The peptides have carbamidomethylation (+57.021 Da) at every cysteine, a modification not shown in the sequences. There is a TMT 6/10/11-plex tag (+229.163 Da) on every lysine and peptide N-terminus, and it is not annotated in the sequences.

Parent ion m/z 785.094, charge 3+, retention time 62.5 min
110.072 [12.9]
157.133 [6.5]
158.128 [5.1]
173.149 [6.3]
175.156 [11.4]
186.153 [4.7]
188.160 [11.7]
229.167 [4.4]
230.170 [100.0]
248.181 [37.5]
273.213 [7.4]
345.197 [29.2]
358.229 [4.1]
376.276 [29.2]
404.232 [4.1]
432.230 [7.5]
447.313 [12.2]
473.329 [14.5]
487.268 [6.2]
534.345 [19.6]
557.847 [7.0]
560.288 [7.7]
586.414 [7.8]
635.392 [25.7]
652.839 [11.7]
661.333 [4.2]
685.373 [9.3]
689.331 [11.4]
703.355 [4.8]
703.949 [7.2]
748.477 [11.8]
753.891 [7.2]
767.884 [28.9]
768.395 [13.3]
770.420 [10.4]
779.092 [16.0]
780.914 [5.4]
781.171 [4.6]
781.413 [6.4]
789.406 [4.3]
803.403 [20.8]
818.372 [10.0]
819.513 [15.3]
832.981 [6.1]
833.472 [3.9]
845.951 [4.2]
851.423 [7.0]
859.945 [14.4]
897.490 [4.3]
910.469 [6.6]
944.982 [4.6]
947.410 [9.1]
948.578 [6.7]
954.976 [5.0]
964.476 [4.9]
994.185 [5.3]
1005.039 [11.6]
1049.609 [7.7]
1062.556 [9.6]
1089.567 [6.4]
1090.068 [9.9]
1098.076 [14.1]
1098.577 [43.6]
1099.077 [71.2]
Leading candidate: DSQEEEKTEALTSAK, 0.99
Mods: only the fixed ones
Chemical formula: C91[13C]12H172N21[15N]3O37
Explained intensity: 52%
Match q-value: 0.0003
Protein: Gelsolin (GSN, Q3SX14)
Measured neutral mass: 2352.260 Da
Annotation: 230.170 = cleaved tag, 345.197 = b1, 376.276 = y1, 404.232 = a2, 432.230 = b2, 447.313 = y2, 534.345 = y3, 560.288 = b3, 635.392 = y4, 652.839 = b7^2+, 661.333 = a4, 689.331 = b4, 748.477 = y5, 767.884 = b9^2+, 779.092 = precursor-H2O^3+, 803.403 = b10^2+, 818.372 = b5, 819.513 = y6, 832.981 = y11^2+, 851.423 = b11-NH3^2+, 859.945 = b11^2+, 897.490 = y12^2+, 910.469 = b12^2+, 944.982 = b13-H2O^2+, 947.410 = b6, 1005.039 = y14^2+, 1049.609 = y8

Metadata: The sample is from Bos taurus. The enzyme used for digestion was trypsin. Spectra from Q Exactive.